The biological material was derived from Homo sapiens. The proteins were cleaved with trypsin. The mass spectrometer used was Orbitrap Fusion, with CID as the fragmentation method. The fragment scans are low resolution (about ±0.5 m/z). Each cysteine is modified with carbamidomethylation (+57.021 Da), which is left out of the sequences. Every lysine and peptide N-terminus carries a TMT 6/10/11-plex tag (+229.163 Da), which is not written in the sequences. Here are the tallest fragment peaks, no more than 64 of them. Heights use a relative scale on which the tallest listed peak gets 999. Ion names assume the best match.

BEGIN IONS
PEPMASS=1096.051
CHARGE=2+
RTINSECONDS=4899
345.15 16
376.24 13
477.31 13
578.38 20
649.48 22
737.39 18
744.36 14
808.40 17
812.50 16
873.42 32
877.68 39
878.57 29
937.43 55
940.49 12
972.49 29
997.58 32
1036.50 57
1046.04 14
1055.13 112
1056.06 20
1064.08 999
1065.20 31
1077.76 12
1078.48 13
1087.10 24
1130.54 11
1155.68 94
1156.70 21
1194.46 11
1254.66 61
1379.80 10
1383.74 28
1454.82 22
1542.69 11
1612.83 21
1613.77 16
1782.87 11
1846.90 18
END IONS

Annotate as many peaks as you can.
y1 +K 376.24
y2 +T 477.31
y3 +T 578.38
y4 +A 649.48
y5 +Y 812.50
y6 +Q 940.49
y7 +G 997.58
y9 +GT 1155.68
y10 +V 1254.66
y11 +E 1383.74
y12 +A 1454.82
y14 +SA 1612.83
b5 737.39
b6 +A 808.40
b7 +E 937.43
b8 +V 1036.50
b13 1542.69
b14 +A 1613.77
prec-H2O²⁺ 1087.10
y9 13C 1156.70

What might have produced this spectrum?
DSM[Oxidation]SAAEVGTGQYATTK
How sure: near certain, 99%
Close rivals: nothing close

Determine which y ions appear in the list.
y1, y2, y3, y4, y5, y6, y7, y9, y10, y11, y12 and y14.

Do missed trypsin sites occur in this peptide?
None present.

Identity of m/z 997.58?
The signal at m/z 997.58 is annotated y7: the last 7 residues (GQYATTK), charge 1+.

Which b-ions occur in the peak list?
b5, b6, b7, b8, b13 and b14.